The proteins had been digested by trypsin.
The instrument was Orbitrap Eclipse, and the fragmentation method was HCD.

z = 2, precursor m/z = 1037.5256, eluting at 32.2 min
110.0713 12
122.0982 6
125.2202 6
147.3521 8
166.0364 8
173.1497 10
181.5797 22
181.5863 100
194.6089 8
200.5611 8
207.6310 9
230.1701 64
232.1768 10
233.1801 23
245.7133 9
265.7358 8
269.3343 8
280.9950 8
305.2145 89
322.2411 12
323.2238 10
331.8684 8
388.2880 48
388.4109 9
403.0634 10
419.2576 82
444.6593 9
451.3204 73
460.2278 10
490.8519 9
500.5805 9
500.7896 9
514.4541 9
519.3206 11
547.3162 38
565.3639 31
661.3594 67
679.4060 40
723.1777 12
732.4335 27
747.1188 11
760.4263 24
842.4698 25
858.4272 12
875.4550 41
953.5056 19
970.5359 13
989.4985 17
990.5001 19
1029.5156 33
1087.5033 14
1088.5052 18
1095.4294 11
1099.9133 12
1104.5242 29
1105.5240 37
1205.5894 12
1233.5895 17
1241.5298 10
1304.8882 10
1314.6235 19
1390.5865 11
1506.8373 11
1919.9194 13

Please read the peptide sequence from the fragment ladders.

The precursor has m/z 1037.5256 and charge 2+, which gives a neutral mass of 2073.037 Da.

y series, reading in from the C-terminus, initial value water plus a proton (19.018):
y1 451.3204: +432.3026 = K(+304.21)
y2 565.3639: +114.0435 = N
y3 679.4060: +114.0421 = N
y4 842.4698: +163.0638 = Y
y5 970.5359: +128.0661 = Q
y? 1314.6235: +344.0876 = a gap that this step does not resolve
Subtracting the last y ion from MH+: 759.42 = a gap that this step does not resolve

b series, N-terminal residue first, counted from a proton (1.007):
b1 419.2576: +418.2503 = N with the terminal +304.21
b2 547.3162: +128.0586 = Q
b3 661.3594: +114.0432 = N
b4 760.4263: +99.0669 = V
b5 875.4550: +115.0287 = D
b6 989.4985: +114.0435 = N
b7 1104.5242: +115.0257 = D

[TMTpro]-NQNVDNDQYNNK[TMTpro] is the matched peptide, and its calculated mass is 2073.037 Da.

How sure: confident
Identified fragments:
305.2145,tag ion
419.2576,b1
451.3204,y1
519.3206,a2
547.3162,b2
565.3639,y2
661.3594,b3
679.4060,y3
732.4335,a4
760.4263,b4
842.4698,y4
858.4272,b5-NH3
875.4550,b5
953.5056,y5-NH3
970.5359,y5
989.4985,b6
990.5001,b6 isotope
1087.5033,b7-NH3
1104.5242,b7
1105.5240,b7 isotope
1314.6235,y8